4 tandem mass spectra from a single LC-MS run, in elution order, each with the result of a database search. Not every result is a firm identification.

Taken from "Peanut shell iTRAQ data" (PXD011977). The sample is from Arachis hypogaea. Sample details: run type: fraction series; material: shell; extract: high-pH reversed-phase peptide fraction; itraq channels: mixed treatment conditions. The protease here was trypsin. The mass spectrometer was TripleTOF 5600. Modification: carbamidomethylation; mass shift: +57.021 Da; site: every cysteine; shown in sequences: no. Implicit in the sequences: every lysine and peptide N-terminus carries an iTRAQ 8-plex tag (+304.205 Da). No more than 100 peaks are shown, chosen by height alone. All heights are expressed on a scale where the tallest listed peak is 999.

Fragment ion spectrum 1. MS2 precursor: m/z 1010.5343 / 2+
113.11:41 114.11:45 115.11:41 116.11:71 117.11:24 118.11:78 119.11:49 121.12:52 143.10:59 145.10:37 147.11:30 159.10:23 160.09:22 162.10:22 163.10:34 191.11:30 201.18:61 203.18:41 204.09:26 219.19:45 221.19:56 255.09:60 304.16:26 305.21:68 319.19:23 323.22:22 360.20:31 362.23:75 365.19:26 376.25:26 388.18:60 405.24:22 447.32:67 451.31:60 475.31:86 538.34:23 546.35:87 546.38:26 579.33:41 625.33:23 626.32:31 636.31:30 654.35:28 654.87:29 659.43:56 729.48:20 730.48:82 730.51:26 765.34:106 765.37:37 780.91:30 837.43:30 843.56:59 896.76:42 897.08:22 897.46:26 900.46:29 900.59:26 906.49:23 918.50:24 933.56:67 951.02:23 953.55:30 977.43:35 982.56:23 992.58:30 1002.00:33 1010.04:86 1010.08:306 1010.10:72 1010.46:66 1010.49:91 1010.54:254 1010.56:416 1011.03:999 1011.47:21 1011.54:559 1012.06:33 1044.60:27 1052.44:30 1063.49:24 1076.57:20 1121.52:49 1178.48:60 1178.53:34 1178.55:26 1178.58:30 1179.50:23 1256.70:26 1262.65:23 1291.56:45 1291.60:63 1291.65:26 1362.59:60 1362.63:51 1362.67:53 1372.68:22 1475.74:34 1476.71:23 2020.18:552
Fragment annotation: no ion series assigned
Candidates, best first: unassigned
Neutral mass: 2019.054 Da
Part of the spectrum fits: GIALALGGSPDEFEGQR, 2+, precursor 1011.03. Ions: y3 360.20, y5 636.31, b5 730.48, b6 843.56, y8 977.43, y12 1291.60, y13 1362.63

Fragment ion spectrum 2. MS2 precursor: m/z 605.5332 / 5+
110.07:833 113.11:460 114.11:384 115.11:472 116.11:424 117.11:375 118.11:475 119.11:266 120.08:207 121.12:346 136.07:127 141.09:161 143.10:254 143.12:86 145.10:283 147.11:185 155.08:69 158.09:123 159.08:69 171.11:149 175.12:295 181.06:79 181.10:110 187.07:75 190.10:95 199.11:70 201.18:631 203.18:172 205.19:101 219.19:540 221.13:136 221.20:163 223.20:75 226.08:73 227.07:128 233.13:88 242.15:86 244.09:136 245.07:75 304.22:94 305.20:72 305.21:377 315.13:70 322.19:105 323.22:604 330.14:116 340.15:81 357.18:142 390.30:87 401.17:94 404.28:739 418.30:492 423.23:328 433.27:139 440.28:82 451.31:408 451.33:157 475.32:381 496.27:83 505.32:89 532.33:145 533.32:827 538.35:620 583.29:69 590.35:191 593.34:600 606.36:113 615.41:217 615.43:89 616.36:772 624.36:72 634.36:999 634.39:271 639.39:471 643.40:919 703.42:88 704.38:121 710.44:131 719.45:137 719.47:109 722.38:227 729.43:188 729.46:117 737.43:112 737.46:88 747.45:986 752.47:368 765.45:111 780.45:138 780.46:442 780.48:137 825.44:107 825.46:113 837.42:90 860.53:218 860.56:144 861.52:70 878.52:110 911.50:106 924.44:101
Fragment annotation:
* 418.30 = b1
* 118.11 = tag reporter
* 115.11 = tag reporter
* 113.11 = tag reporter
* 116.11 = tag reporter
* 114.11 = tag reporter
* 475.32 = b2
* 117.11 = tag reporter
* 121.12 = tag reporter
* 175.12 = y1
* 119.11 = tag reporter
* 590.35 = b3
* 729.43 = y6
* 158.09 = y1-NH3
* 825.46 = y11 2+
* 703.42 = y9 2+
* 390.30 = a1
Candidates, best first:
1. IGDMLGVLAEAEDPKM[Oxidation]DGILRR (confidence 40%)
2. anything else (confidence 60%)
Neutral mass: 3022.630 Da

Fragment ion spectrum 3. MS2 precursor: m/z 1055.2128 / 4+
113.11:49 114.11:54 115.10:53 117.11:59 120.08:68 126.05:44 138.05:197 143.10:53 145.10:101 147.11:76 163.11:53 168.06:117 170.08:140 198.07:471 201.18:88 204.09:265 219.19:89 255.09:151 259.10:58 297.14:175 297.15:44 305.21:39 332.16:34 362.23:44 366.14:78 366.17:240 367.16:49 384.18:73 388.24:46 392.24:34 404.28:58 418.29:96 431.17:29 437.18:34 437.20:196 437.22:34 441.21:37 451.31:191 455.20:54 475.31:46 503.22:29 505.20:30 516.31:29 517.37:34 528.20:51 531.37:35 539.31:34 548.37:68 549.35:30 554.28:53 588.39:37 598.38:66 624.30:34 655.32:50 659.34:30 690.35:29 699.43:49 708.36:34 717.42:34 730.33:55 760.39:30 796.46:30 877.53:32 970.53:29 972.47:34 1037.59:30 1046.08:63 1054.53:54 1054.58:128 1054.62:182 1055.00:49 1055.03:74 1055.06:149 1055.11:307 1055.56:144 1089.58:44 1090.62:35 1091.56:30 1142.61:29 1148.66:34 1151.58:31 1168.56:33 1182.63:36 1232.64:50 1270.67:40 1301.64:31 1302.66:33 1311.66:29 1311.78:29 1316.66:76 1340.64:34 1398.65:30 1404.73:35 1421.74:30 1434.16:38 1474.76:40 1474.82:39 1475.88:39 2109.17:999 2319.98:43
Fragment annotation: no ion series assigned
Candidates, best first: not identified
Neutral mass: 4216.822 Da

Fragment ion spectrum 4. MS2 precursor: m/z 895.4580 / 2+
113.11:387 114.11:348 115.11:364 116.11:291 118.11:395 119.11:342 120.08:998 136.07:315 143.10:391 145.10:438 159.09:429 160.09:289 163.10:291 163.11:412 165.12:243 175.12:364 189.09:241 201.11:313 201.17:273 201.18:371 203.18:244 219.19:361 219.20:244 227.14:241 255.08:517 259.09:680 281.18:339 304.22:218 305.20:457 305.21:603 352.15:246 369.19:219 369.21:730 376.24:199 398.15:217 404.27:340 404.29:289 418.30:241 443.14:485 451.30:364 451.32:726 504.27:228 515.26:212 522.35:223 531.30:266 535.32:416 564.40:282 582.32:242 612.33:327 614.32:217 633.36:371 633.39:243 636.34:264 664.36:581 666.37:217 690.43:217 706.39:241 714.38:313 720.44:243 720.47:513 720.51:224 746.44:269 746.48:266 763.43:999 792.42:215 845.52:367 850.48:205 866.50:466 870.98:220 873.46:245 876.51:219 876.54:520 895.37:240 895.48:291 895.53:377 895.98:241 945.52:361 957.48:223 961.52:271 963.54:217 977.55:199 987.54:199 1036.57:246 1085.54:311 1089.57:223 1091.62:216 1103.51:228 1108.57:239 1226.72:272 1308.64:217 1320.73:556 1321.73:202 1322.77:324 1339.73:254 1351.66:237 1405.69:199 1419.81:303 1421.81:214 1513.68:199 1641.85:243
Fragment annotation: no ion series assigned
Candidates, best first: unknown
Neutral mass: 1788.901 Da